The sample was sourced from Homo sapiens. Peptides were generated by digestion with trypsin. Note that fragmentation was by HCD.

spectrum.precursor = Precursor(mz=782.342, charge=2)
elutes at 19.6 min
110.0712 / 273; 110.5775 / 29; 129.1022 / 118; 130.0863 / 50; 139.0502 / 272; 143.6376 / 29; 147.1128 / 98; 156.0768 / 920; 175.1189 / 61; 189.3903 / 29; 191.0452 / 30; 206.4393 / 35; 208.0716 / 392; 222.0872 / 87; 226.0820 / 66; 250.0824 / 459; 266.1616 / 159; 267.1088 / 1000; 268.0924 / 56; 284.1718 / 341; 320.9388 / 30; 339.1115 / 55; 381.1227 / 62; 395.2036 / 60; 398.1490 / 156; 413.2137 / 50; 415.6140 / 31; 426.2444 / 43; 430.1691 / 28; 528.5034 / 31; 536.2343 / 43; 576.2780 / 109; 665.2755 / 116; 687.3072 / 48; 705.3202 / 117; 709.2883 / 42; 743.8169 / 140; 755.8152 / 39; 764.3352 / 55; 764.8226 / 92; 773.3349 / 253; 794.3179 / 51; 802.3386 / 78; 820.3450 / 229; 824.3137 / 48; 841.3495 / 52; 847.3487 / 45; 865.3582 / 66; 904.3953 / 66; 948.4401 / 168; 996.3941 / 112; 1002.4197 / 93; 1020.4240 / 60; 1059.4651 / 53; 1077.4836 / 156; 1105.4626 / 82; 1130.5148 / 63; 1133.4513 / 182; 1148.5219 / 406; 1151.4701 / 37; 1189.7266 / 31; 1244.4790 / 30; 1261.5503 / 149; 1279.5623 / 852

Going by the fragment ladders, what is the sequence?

Precursor m/z 782.342, charge 2+, neutral mass 1562.669 Da.

y ions: C-terminus first, starting mass water plus a proton (19.018):
y1 147.1128: +128.0950 = K
y2 284.1718: +137.0590 = H
y3 413.2137: +129.0419 = E
y4 576.2780: +163.0643 = Y
y5 705.3202: +129.0422 = E
y6 820.3450: +115.0248 = D
y7 948.4401: +128.0951 = K
y8 1077.4836: +129.0435 = E
y9 1148.5219: +71.0383 = A
y10 1279.5623: +131.0404 = M
Final y -> MH+: 284.11 = possibly F + H (order not shown)

So far the sequence reads (284.11 Da)MAEKDEYEHK, with masses in place of the unread parts.

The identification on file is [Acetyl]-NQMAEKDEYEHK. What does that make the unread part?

284.11 = [Acetyl]-NQ (calculated 284.112)
Its calculated mass is 1562.667 Da, and the precursor gives 1562.669.

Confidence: 99%
Fragment matches:
- y1, 147.11
- y2, 284.17
- y3, 413.21
- y4, 576.28
- y5, 705.32
- y6, 820.35
- y7, 948.44
- y8, 1077.48
- y9, 1148.52
- y10, 1279.56
- b9, 1151.47
- b11 2+, 709.29
- y1-H2O, 129.10
- y1-NH3, 130.09
- y2-H2O, 266.16
- y3-H2O, 395.20
- y5-H2O, 687.31
- y6-H2O, 802.34
- y8-H2O, 1059.47
- y9-H2O, 1130.51
- y10-H2O, 1261.55
- b2-H2O, 267.11
- b2-NH3, 268.09
- b3-H2O, 398.15
- b7-H2O, 841.35
- b9-H2O, 1133.45
- precursor-H2O 2+, 773.33
- int YEH, 430.17
- int KDEY, 536.23
- immonium H, 110.07